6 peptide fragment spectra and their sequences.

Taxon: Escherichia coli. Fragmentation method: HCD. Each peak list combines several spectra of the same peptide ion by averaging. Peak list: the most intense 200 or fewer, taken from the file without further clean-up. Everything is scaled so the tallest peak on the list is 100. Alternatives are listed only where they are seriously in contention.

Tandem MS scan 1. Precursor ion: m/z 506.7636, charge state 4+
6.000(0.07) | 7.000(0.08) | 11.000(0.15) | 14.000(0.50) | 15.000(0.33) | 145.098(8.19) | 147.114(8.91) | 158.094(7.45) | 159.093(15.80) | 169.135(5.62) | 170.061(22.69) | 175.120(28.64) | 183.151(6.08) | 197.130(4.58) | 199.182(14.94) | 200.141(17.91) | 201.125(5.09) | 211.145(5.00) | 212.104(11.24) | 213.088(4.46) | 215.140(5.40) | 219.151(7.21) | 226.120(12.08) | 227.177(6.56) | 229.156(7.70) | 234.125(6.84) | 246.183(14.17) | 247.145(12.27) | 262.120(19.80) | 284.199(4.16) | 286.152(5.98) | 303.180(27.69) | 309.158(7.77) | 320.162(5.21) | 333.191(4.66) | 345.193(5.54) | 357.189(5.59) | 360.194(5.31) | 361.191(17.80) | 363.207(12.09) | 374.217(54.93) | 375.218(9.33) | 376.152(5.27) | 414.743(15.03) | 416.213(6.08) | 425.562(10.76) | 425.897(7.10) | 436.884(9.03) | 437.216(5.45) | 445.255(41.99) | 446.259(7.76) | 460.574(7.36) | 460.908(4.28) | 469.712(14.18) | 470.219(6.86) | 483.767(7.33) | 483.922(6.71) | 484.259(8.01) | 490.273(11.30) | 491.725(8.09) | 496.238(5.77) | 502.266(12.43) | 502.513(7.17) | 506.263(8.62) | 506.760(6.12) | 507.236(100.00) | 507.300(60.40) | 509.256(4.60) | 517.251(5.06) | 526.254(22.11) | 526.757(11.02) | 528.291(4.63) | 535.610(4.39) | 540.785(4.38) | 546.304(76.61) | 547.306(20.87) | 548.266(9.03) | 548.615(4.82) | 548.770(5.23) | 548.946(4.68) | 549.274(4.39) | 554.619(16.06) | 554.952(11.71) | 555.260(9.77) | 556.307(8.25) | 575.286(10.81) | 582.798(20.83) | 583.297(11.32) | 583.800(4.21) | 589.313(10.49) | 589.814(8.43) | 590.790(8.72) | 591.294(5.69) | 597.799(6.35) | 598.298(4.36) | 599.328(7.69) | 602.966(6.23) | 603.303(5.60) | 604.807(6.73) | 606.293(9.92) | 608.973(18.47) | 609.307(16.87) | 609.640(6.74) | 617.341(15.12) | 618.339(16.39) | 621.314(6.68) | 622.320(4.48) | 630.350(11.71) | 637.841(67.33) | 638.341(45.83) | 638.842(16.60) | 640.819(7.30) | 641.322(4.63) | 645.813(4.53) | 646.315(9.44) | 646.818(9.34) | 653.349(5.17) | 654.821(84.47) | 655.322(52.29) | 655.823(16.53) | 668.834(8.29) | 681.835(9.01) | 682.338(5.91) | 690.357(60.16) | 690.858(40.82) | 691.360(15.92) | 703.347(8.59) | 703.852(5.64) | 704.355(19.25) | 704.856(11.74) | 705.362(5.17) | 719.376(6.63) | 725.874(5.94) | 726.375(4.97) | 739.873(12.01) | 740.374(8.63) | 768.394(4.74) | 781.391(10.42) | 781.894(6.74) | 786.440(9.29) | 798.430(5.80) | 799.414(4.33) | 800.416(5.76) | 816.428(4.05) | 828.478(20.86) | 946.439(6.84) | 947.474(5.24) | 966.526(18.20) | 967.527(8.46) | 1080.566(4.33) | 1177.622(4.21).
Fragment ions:
mz,ion
175.12,y1
303.18,y3
374.22,y4
445.26,y5
546.30,y6
617.34,y7
416.21,y17^4
200.14,b2
363.21,b3
1080.57,b9
540.79,b9^2
597.80,b11^2
654.82,b12^2
704.36,b13^2
739.87,b14^2
158.09,y1-NH3
286.15,y3-NH3
357.19,y4-NH3
528.29,y6-H2O
599.33,y7-H2O
345.19,b3-H2O
646.32,b12-NH3^2
781.39,b15-H2O^2
502.27,p-H2O^4
502.51,p-NH3^4
506.76,p^4
284.20,int IIG
375.22,y4+i
446.26,y5+i
547.31,y6+i
598.30,b11^2+i
646.82,b12-NH3^2+i
655.32,b12^2+i
655.82,b12^2+2i
704.86,b13^2+i
705.36,b13^2+2i
740.37,b14^2+i
781.89,b15-H2O^2+i
Suggested sequence: AKYPDLQIIGGNVATAAGAR, carrying a potassium ion in place of a proton (+37.956 Da) at an undetermined site [near certain, 99%]
Protein match: Inosine-5'-monophosphate dehydrogenase (guaB, P0ADG7)

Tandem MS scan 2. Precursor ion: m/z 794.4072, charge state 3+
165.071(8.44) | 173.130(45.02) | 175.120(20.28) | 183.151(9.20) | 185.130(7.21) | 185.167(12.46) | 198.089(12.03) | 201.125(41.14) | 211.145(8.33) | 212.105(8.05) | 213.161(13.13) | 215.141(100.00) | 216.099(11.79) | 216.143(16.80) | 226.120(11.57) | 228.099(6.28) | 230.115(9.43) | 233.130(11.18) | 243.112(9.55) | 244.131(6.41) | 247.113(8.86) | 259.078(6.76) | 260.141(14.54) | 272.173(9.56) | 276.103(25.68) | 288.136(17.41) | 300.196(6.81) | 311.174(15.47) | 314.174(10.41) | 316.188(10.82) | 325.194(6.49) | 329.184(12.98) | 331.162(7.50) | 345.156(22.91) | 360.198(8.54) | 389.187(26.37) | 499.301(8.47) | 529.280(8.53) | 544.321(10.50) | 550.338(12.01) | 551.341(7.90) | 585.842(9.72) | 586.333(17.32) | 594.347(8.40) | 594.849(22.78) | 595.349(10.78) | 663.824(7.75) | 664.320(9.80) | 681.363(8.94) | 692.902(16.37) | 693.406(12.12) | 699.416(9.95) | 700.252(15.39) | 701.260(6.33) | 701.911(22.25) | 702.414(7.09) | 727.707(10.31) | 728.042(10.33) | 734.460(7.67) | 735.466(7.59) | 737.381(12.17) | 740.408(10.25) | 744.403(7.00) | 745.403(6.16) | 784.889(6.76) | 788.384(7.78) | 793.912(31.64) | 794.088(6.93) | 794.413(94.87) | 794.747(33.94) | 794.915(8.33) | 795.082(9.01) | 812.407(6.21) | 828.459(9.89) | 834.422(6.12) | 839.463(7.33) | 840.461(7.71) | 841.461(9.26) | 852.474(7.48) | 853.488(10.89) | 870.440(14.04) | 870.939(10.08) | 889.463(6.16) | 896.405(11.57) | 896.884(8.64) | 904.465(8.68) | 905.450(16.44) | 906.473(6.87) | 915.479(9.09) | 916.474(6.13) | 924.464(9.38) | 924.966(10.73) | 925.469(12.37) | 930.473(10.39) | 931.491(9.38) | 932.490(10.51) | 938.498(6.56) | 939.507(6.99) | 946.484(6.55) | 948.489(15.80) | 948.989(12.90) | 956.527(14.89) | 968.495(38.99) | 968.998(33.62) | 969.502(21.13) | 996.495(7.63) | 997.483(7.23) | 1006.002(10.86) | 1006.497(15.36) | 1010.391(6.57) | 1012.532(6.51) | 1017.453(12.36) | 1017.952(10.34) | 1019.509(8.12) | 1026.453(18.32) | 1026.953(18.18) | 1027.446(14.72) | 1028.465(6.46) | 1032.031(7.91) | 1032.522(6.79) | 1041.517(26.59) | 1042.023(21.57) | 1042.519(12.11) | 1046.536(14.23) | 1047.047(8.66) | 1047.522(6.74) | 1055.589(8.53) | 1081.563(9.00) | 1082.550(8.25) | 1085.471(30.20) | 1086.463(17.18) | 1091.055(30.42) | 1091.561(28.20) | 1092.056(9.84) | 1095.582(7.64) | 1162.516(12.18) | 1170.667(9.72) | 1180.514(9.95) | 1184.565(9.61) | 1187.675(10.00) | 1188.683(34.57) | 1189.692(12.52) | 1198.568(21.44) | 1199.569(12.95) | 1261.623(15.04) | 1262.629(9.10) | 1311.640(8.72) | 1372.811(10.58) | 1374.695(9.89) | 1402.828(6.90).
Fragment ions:
mz,ion
175.12,y1
499.30,y4
586.33,y5
699.42,y6
828.46,y7
956.53,y8
1055.59,y9
870.44,y15^2
948.49,y17^2
1006.00,y18^2
1041.52,y19^2
1091.06,y20^2
727.71,y20^3
201.13,b2
300.20,b3
1047.52,b11
663.82,b13^2
938.50,y8-H2O
939.51,y8-NH3
997.48,y18-NH3^2
1082.55,y20-NH3^2
681.36,b8-H2O
173.13,a2
1019.51,a11
794.41,p^3
243.11,int GQG
325.19,int PNL
664.32,b13^2+i
728.04,y20^3+i
794.75,p^3+i
795.08,p^3+2i
870.94,y15^2+i
948.99,y17^2+i
1006.50,y18^2+i
1042.02,y19^2+i
1042.52,y19^2+2i
1091.56,y20^2+i
1092.06,y20^2+2i
Suggested sequence: TVVADGVGQGYKEVQEISPNLR, carrying a sodium ion in place of a proton (+21.982 Da) at an undetermined site [near certain, 99%]
Protein match: UPF0325 protein YaeH (yaeH, P62768)

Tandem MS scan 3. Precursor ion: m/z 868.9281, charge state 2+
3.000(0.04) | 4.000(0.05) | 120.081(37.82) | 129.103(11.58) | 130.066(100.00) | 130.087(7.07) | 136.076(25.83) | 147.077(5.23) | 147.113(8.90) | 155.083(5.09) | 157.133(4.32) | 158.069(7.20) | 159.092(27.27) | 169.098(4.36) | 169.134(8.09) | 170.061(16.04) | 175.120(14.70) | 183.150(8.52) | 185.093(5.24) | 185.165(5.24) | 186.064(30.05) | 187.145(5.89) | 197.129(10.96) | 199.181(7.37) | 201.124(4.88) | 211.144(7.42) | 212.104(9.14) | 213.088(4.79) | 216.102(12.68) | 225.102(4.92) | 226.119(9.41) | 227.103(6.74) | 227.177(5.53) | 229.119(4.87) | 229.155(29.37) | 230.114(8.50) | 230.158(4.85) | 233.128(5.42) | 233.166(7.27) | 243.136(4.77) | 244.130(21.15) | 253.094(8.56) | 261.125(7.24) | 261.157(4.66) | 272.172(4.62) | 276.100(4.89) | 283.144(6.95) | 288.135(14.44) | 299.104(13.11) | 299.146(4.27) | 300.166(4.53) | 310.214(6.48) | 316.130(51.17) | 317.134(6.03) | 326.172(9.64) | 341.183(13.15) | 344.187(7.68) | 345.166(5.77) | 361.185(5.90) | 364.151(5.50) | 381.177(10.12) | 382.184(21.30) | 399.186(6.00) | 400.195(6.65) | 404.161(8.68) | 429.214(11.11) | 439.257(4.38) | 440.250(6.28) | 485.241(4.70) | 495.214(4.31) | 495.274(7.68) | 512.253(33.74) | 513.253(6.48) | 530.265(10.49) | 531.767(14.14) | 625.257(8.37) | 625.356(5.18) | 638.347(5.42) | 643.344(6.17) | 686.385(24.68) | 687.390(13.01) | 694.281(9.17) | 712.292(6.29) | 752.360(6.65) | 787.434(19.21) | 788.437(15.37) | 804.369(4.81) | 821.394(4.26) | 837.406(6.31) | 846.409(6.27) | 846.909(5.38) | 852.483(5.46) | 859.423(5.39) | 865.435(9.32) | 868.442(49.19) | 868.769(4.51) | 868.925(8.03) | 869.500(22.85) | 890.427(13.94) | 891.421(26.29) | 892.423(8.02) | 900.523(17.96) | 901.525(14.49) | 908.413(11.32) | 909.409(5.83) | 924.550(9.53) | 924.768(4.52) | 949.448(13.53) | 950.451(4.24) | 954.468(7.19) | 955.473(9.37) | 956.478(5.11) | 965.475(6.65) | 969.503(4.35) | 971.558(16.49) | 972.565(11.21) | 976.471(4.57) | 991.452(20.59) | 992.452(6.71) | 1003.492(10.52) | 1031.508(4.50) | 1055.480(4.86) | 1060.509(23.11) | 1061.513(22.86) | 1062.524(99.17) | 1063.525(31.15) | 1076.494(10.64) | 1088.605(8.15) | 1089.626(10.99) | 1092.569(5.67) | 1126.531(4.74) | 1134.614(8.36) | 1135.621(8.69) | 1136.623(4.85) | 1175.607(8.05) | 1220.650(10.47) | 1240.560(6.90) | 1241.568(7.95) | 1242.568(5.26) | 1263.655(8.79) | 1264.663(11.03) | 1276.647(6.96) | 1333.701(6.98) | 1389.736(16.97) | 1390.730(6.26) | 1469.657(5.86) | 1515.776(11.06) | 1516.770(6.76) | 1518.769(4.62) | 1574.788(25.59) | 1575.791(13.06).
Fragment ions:
mz,ion
175.12,y1
361.19,y3
316.13,b2
429.21,b3
530.27,b4
643.34,b5
1076.49,y9-H2O
512.25,b4-H2O
288.14,a2
868.93,p^2
136.08,imm Y
159.09,imm W
317.13,b2+i
513.25,b4-H2O+i
Suggested sequence: WELTIPQE(diox)LAYGER [very likely, 90%]
Mods: dioxidation on E8 | Explained intensity: 13% | Protein match: FKBP-type 22 kDa peptidyl-prolyl cis-trans isomerase (fklB, P0A9L3)

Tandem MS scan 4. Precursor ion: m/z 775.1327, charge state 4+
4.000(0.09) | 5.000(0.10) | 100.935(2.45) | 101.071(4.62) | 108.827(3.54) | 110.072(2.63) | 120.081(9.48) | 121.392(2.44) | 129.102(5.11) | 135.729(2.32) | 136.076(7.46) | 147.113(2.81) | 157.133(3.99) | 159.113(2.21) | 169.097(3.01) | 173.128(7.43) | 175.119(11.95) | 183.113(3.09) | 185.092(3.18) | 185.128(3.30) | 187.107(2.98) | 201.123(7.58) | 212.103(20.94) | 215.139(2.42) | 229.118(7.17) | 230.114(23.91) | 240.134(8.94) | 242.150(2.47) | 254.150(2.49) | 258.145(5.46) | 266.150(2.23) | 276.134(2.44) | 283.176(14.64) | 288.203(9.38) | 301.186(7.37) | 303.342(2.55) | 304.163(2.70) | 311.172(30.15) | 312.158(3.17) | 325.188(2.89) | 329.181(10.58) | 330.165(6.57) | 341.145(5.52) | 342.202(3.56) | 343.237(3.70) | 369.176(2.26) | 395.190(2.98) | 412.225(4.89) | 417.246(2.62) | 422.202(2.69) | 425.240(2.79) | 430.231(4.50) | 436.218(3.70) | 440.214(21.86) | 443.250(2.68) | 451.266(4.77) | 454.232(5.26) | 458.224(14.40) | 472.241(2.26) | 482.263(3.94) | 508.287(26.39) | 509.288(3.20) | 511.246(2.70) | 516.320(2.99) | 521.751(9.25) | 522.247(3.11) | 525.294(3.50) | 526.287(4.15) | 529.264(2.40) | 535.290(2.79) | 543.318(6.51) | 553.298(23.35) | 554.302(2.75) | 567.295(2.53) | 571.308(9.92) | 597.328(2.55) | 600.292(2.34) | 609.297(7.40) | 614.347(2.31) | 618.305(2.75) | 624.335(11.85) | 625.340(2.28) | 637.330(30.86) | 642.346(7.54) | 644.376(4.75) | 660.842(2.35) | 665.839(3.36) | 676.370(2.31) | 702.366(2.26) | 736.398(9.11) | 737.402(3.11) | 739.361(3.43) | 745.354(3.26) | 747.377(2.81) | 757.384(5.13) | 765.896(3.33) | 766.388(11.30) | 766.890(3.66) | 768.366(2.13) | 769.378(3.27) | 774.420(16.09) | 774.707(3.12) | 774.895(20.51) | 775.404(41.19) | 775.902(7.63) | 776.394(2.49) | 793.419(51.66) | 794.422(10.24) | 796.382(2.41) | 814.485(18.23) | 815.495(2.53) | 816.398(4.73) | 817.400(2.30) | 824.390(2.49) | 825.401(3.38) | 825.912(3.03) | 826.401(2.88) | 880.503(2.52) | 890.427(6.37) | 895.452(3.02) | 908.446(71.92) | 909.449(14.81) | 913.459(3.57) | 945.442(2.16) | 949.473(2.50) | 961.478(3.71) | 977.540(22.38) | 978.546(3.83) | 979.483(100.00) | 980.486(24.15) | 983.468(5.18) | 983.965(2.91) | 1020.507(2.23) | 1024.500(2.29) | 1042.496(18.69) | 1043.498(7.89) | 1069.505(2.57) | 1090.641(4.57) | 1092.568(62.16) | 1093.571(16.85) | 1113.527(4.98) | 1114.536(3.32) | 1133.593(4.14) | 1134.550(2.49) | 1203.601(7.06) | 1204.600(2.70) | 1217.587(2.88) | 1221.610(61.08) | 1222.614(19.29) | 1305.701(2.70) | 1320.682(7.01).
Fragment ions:
mz,ion
147.11,y1
412.23,y3
230.11,y5^3
745.35,y6
816.40,y7
945.44,y8
1042.50,y9
521.75,y9^2
1113.53,y10
187.11,b2
258.15,b3
129.10,y1-H2O
1024.50,y9-H2O
169.10,b2-H2O
240.13,b3-H2O
482.26,b5-NH3
159.11,a2
101.07,imm Q
110.07,imm H
120.08,imm F
136.08,imm Y
522.25,y9^2+i
817.40,y7+i
1043.50,y9+i
1114.54,y10+i
Suggested sequence: VSAIQNGKPIFYMTASF(deam)QAPEAGFEHQK [very likely, 90%]
Mods: deamidation on F17 | Explained intensity: 12%

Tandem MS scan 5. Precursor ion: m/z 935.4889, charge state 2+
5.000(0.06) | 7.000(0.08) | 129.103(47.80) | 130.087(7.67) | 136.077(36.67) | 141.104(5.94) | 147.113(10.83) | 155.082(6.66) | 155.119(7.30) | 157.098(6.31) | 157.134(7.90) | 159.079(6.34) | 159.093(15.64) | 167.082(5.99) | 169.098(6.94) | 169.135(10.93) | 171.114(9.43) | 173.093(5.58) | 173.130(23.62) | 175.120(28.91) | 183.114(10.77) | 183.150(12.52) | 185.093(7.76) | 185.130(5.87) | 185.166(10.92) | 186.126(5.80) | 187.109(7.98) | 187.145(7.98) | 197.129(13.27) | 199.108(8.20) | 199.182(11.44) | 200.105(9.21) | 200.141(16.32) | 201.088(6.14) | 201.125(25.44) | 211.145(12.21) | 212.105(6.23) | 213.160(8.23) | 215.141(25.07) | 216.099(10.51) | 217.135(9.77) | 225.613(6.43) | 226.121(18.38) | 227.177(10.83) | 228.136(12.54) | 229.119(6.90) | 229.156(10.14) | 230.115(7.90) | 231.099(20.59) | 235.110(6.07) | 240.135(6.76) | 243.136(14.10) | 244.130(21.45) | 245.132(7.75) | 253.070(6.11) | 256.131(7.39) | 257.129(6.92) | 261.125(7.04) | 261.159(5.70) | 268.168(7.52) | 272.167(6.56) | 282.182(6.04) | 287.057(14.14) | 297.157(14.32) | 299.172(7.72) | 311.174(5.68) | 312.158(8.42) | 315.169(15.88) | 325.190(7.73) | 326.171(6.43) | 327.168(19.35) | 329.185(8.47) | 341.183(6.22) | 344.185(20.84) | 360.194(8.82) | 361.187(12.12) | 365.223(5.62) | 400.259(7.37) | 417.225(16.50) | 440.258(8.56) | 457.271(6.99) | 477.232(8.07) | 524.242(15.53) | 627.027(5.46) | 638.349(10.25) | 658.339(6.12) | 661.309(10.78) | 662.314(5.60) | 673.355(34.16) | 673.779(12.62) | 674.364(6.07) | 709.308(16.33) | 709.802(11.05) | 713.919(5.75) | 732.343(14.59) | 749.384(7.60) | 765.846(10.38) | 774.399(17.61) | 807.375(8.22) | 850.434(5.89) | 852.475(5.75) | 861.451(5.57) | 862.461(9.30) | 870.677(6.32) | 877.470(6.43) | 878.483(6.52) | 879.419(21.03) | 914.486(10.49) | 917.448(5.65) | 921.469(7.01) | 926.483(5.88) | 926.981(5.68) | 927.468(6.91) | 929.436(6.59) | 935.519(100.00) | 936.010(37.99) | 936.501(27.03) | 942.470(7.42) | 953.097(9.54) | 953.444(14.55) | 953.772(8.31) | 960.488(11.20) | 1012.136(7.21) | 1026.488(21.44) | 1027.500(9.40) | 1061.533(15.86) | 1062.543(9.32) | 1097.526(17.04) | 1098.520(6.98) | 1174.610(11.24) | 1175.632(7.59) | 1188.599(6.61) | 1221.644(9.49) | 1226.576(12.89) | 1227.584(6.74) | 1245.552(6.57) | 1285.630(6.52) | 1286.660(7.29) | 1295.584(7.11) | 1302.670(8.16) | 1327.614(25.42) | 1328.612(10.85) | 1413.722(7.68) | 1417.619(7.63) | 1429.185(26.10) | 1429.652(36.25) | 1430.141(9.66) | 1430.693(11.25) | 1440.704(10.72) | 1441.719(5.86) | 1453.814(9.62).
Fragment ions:
mz,ion
147.11,y1
477.23,y4
673.36,y6
774.40,y7
960.49,y8
1061.53,y9
1174.61,y10
1302.67,y11
185.09,b2
256.13,b3
327.17,b4
440.26,b5
129.10,y1-H2O
130.09,y1-NH3
942.47,y8-H2O
1285.63,y11-NH3
1413.72,y12-NH3
167.08,b2-H2O
157.10,a2
228.14,a3
299.17,a4
926.48,p-H2O^2
159.09,imm W
674.36,y6+i
926.98,p-H2O^2+i
927.47,p-H2O^2+2i
1062.54,y9+i
1175.63,y10+i
Suggested sequence: PSAALQQLTWTPVDQSK [near certain, 99%]
Mods: none | Explained intensity: 19% | Protein match: Maltose operon periplasmic protein (malM, P03841)

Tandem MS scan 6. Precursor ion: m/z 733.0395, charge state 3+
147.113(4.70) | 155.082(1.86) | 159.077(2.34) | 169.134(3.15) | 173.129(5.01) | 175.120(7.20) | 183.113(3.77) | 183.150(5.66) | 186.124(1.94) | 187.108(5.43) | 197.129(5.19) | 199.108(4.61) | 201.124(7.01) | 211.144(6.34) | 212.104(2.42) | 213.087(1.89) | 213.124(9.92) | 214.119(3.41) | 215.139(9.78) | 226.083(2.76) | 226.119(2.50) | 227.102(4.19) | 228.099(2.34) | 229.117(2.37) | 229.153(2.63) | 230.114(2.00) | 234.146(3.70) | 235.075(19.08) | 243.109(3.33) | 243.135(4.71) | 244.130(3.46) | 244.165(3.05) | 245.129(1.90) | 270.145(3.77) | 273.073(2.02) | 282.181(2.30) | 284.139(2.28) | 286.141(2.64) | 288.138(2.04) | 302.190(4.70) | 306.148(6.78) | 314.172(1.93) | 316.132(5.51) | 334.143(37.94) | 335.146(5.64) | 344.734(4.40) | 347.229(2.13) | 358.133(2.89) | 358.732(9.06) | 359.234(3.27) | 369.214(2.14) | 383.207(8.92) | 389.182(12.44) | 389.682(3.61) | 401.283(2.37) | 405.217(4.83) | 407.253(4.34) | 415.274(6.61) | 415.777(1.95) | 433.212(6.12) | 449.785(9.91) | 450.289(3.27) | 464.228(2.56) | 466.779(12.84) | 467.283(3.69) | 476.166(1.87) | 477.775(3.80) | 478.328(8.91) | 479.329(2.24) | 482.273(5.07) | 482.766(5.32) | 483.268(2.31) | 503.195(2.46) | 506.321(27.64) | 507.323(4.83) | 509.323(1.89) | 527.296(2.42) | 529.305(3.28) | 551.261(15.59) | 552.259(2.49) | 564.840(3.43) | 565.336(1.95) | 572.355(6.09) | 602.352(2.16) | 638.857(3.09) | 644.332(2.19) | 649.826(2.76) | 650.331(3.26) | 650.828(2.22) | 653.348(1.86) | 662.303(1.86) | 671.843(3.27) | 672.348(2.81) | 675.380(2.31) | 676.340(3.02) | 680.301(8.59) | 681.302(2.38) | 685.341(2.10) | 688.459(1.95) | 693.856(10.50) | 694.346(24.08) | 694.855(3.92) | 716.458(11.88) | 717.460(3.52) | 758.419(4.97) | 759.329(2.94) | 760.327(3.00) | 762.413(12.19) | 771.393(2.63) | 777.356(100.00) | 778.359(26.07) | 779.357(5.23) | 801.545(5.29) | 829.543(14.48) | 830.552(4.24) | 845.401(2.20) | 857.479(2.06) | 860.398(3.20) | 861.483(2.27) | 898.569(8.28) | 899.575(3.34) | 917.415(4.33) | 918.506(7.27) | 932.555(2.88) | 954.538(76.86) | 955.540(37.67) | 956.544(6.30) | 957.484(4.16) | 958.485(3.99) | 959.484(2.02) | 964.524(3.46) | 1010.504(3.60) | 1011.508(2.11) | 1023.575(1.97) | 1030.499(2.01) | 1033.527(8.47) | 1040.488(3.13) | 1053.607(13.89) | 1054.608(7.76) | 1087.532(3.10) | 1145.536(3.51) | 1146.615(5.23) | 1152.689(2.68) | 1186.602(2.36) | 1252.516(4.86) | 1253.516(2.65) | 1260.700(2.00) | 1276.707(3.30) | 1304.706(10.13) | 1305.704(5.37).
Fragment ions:
mz,ion
175.12,y1
464.23,y4
551.26,y5
680.30,y6
777.36,y7
389.18,y7^2
407.25,b3
506.32,b4
302.19,b5^2
716.46,b6
358.73,b6^2
829.54,b7
415.27,b7^2
602.35,b10^2
760.33,y7-NH3
478.33,a4
688.46,a6
801.55,a7
359.23,b6^2+i
389.68,y7^2+i
415.78,b7^2+i
479.33,a4+i
507.32,b4+i
552.26,y5+i
681.30,y6+i
717.46,b6+i
778.36,y7+i
779.36,y7+2i
830.55,b7+i
Suggested sequence: RLHVPLIC(cam)ITGC(cam)PESSMAR [near certain, 99%]
Mods: carbamidomethylation on C8 and carbamidomethylation on C12 | Explained intensity: 31%